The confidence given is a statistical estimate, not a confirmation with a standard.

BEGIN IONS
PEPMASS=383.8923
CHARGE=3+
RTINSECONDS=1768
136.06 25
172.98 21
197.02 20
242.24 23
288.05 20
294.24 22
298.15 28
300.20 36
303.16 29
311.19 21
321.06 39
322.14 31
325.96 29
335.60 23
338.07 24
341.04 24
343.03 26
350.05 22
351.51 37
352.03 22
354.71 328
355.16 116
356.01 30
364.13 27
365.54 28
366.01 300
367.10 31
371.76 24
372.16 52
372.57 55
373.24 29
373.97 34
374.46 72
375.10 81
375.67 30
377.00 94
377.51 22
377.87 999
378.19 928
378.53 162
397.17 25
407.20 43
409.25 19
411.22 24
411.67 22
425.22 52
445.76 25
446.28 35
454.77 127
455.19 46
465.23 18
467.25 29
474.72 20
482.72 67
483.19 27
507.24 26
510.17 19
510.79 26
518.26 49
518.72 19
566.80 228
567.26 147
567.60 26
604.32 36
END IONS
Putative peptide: TRDGLSLLFK - 40%
Neutral mass: 1148.655 Da
Peak annotations:
y2	294.24
b3-H2O	355.16
b3-H2O 13C	356.01
precursor-H2O+++	377.87
y3	407.20

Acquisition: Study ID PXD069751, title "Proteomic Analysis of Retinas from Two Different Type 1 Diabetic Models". Sample from Mus musculus. Experimental condition: material: retina. Peptides were produced with trypsin as the protease. The measurements used Orbitrap Eclipse as the mass spectrometer and CID for fragmentation. Fragments were measured at unit resolution, so match them within 0.5 m/z.